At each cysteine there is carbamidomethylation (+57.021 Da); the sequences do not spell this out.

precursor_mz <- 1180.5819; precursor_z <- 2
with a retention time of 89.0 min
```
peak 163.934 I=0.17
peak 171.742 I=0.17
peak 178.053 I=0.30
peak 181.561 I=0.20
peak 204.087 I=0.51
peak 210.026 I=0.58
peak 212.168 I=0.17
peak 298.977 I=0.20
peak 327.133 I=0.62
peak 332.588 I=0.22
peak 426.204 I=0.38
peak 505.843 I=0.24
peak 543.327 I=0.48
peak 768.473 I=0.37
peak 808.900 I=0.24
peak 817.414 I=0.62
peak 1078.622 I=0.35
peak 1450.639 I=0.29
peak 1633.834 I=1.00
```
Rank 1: YYVVSDPNDDNPVNPKPGTLR - fairly high, 90%
Mods: none | Formula: C104H158N28O35 | Calculated mass: 2359.1444 Da | Cleavages seen: 6 of 20 | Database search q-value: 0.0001 | Residues whose order the peaks leave open: V4-D6, P7-N11, P12-N14, P15-K16, P17-R21
Fragment ions: 327.133 = b(2)+, 426.204 = b(3)+, 543.327 = y(5)+, 768.473 = y(7)+, 808.900 = y(15)-NH3++, 817.414 = y(15)++, 1078.622 = y(10)+, 1633.834 = y(15)+

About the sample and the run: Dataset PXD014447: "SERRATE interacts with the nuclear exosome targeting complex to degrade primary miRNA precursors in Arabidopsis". The analysed material came from Arabidopsis thaliana. Digestion protease: trypsin. Acquisition was done on Q Exactive.